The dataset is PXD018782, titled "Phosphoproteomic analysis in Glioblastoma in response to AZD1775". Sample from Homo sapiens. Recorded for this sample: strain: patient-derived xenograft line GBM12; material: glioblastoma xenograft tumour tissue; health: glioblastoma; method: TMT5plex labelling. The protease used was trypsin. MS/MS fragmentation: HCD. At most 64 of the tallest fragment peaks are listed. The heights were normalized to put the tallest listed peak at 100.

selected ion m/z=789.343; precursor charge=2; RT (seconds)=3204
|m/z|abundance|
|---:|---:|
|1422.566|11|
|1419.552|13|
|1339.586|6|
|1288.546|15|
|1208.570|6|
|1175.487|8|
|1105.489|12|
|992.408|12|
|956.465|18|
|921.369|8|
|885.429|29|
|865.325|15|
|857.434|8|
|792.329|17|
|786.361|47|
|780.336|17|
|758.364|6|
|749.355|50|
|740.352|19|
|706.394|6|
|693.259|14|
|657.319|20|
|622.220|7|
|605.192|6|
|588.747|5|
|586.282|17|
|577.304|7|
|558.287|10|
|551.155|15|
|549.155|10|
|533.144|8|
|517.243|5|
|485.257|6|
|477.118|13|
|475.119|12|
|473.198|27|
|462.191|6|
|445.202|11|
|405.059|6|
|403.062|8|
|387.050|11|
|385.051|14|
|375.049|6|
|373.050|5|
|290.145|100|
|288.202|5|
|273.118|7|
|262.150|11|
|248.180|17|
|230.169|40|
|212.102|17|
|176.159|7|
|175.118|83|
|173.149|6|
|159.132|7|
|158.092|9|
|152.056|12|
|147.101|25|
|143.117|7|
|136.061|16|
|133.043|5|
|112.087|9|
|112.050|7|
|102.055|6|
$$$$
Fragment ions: 175.118 = y1 +R | 290.145 = y2 +D | 462.191 = y4 +GD | 622.220 = y5 +C[Carbamidomethyl] | 693.259 = y6 +A | 792.329 = y7 +V | 921.369 = y8 +E | 992.408 = y9 +A | 1105.489 = y10 +L | 473.198 = b1 +[TMT6plex]-Y[Phospho] | 586.282 = b2 +L | 657.319 = b3 +A | 786.361 = b4 +E | 885.429 = b5 +V | 956.465 = b6 +A | 1288.546 = b9 +C[Carbamidomethyl]GD | 158.092 = y1-17 | 273.118 = y2-17 | 605.192 = y5-17 | 445.202 = a1 | 558.287 = a2 | 758.364 = a4 | 857.434 = a5 | 740.352 = p-98^2+ | 780.336 = p-18^2+ | 102.055 = imm E | 112.087 = imm R-17 | 133.043 = imm C(cam) | 230.169 = intact tag
Interpretation: [TMT6plex]-Y[Phospho]LAEVAC[Carbamidomethyl]GDDR
Confidence: high
PTMs: a TMT 6/10/11-plex tag on the N-terminus, phosphorylation on Y1 and carbamidomethylation on C7
Chemical formula: C60[13C]4H102N16[15N]O25PS
Matched intensity: 60%
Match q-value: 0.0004
Protein match: 14-3-3 protein theta (YWHAQ, P27348)
Residues: 128-138
Order not shown by the fragments: G8-D9